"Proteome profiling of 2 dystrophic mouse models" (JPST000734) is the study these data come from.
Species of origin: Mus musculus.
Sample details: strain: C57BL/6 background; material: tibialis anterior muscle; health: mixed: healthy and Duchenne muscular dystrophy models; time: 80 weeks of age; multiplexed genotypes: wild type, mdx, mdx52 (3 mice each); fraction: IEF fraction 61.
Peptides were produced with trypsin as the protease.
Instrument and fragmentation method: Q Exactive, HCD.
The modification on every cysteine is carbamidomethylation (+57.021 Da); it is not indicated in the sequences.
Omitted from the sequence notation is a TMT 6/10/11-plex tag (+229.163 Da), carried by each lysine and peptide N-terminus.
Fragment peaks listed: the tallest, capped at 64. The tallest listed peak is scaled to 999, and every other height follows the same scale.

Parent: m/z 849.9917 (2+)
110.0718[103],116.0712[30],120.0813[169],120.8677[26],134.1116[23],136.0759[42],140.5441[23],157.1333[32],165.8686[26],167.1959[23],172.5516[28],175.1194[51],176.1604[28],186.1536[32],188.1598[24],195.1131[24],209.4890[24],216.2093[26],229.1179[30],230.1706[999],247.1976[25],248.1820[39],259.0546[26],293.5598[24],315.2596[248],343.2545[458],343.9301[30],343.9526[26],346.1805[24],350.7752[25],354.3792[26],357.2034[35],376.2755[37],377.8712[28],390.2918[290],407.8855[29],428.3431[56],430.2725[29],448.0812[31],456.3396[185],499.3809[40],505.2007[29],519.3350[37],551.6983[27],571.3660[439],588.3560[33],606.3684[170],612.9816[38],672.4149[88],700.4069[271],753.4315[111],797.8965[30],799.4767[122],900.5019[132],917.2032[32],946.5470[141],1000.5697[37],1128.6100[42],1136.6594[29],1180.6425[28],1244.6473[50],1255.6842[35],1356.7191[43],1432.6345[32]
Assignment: LLDEVFFSE(me)K
Conf.: 0.90
Molecular formula: C75[13C]8H129N13[15N]2O22
Theoretical neutral mass: 1697.9646 Da
Error: +2.5 ppm
Explained intensity: 70%
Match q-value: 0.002
Source protein: Proteasome subunit alpha type-4 (Psma4, Q9R1P0)
Position in protein: 55-64
Observed mass: 1697.969 Da
Order taken from the database: none
Explained peaks: y1 (376.2755); y2 (519.3350); y3 (606.3684); y4 (753.4315); y5 (900.5019); y7 (1128.6100); y9 (1356.7191); b1 (343.2545); b2 (456.3396); b3 (571.3660); b4 (700.4069); b5 (799.4767); b6 (946.5470); b8 (1180.6425); y3-H2O (588.3560); a1 (315.2596); a2 (428.3431); a4 (672.4149); internal-LD (229.1179); imm(F) (120.0813); tag ion (230.1706)